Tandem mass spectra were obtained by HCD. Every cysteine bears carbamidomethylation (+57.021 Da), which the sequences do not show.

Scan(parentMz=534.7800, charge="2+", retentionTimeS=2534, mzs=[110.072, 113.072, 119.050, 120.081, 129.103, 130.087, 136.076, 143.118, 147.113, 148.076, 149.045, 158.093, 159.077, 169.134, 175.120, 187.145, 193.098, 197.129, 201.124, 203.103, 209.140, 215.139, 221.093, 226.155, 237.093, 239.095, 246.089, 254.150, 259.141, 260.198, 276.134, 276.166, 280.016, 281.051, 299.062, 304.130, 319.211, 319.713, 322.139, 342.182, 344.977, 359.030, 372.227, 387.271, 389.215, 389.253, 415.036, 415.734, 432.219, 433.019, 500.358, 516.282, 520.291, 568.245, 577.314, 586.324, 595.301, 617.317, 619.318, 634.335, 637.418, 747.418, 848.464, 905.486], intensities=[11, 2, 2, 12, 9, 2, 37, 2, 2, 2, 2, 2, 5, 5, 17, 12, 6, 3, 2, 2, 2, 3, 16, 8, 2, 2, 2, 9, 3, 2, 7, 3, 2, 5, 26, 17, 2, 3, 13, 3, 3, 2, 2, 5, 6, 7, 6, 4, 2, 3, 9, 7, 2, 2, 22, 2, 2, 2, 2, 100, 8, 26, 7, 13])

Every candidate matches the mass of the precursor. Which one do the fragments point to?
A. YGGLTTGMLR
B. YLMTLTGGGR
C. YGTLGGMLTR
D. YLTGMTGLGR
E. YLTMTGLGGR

C.

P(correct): 99%
Fragment ions:
y6	634.335
imm Y	136.076
y7	747.418
y5	577.314
b3-H2O	304.130
y1	175.120
b2	221.093
b3	322.139
y9	905.486
internal-TL-CO	187.145
y8	848.464
y3	389.253
a2	193.098
internal-GT	159.077
y8-H2O 2+	415.734
y2	276.166
internal-TL	215.139
y2-NH3	259.141
internal-TL-H2O	197.129
internal-GGM	246.089
y4	520.291
y1-NH3	158.093
y3-NH3	372.227